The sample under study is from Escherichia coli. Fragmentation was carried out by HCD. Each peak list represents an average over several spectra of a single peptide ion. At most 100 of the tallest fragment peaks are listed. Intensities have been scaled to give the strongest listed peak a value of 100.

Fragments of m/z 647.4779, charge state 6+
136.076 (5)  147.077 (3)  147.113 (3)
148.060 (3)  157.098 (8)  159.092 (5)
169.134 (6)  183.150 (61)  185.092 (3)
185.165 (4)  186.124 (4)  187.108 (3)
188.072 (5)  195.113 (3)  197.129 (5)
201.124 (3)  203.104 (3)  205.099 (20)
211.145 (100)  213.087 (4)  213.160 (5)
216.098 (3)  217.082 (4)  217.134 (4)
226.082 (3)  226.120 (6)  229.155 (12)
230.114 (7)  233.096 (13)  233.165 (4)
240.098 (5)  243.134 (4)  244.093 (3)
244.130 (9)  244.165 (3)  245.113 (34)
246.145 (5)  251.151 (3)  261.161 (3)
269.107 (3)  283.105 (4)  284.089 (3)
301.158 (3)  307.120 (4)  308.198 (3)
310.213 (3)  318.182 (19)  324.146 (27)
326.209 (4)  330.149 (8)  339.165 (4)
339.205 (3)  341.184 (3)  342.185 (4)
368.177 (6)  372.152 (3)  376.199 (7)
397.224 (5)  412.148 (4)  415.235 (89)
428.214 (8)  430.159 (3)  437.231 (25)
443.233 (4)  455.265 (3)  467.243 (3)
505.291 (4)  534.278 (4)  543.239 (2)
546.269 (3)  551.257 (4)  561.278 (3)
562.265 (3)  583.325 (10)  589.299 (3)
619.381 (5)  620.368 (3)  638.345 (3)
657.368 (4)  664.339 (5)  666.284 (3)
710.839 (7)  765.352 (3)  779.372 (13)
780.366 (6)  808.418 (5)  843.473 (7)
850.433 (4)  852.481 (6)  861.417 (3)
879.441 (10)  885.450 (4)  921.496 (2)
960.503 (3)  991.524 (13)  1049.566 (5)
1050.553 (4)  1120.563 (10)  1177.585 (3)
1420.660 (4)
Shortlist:
1. LGEHNIDVLEGNEQFINAAKIITHPN(deam)FN(deam)GNTLDN(deam)D | 0.10
2. LGEHNIDVLEGNEQFIN(deam)AAKIITHPNFN(deam)GNTLDN(deam)D | 0.10
3. LGEHNIDVLEGNEQFINAAKIITHPNFN(deam)GN(deam)TLDN(deam)D | 0.10
4. LGEHNIDVLEGNEQFIN(deam)AAKIITHPN(deam)FN(deam)GNTLDND | 0.05
What each peak is for the first candidate:
b5: 551.257
b6 +I: 664.339
b7 +D: 779.372
b9 +VL: 991.524
b10 +E: 1120.563
b11 +G: 1177.585
b11^2: 589.299
b13 +NE: 1420.660
b13^2: 710.839
b8-NH3: 861.417
b7+i: 780.366